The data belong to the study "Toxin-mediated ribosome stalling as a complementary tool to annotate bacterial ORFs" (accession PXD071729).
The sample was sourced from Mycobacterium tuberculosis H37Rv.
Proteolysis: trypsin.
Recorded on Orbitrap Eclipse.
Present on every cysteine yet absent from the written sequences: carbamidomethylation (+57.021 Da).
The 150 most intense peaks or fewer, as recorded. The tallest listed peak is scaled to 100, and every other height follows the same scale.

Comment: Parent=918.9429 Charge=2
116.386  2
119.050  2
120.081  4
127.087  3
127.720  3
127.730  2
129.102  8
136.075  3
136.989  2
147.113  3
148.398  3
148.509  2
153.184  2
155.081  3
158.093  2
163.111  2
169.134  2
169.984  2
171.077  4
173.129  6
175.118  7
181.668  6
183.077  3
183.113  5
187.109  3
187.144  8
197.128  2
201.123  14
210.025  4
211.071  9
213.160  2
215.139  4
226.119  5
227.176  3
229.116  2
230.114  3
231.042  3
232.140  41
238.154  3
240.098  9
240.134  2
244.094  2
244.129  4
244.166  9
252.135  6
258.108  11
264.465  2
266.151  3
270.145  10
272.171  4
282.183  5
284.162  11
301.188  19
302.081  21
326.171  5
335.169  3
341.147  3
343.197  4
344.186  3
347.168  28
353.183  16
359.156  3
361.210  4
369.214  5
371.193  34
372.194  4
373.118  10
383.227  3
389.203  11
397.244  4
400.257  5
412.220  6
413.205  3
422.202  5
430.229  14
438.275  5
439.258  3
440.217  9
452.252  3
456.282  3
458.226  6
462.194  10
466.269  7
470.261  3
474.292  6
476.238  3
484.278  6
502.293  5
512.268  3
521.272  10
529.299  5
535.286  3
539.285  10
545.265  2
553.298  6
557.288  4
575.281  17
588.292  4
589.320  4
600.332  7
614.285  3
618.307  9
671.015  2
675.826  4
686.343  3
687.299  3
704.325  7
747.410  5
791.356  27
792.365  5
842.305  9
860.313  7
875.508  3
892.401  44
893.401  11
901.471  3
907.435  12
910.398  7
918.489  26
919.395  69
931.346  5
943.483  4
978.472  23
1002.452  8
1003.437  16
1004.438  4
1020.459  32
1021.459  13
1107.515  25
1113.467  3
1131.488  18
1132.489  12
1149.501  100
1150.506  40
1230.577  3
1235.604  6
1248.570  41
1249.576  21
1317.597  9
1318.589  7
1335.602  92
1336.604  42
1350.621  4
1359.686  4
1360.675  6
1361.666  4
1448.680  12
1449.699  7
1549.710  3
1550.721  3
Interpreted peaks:
  175.118 y1 +R
  232.140 y2 +G
  347.168 y3 +D
  462.194 y4 +D
  575.281 y5 +L
  704.325 y6 +E
  791.356 y7 +S
  892.401 y8 +T
  1020.459 y9 +Q
  1149.501 y10 +E
  1248.570 y11 +V
  1335.602 y12 +S
  1448.680 y13 +L
  201.123 b2 +LS
  389.203 b4 +ST
  502.293 b5 +L
  589.320 b6 +S
  158.093 y1-NH3
  687.299 y6-NH3
  1002.452 y9-H2O
  1003.437 y9-NH3
  1131.488 y10-H2O
  1317.597 y12-H2O
  183.113 b2-H2O
  270.145 b3-H2O
  371.193 b4-H2O
  484.278 b5-H2O
  173.129 a2
  361.210 a4
  474.292 a5
  187.109 internal-SV
  187.144 internal-TL-CO
  197.128 internal-TL-H2O
  215.139 internal-TL
  229.116 internal-VE
  230.114 internal-QT
  240.098 internal-EQ-H2O
  258.108 internal-EQ
  341.147 internal-EQT-H2O
  359.156 internal-EQT
  458.226 internal-VEQT
  372.194 b4-H2O iso1
  792.365 y7 iso1
  893.401 y8 iso1
  1004.438 y9-NH3 iso1
  1021.459 y9 iso1
  1132.489 y10-H2O iso1
  1150.506 y10 iso1
  1249.576 y11 iso1
  1318.589 y12-H2O iso1
  1336.604 y12 iso1
Rank 1: LSSTLSVEQTSELDDGR
P(correct): 99%
PTMs: none
Molecular formula: C74H125N21O33
Monoisotopic mass: 1835.8749 Da
Explained intensity: 57%
Cleavages seen: 14 of 16
Observed mass: 1835.871 Da
Stretches of unproven order: L1-S2, S3-T4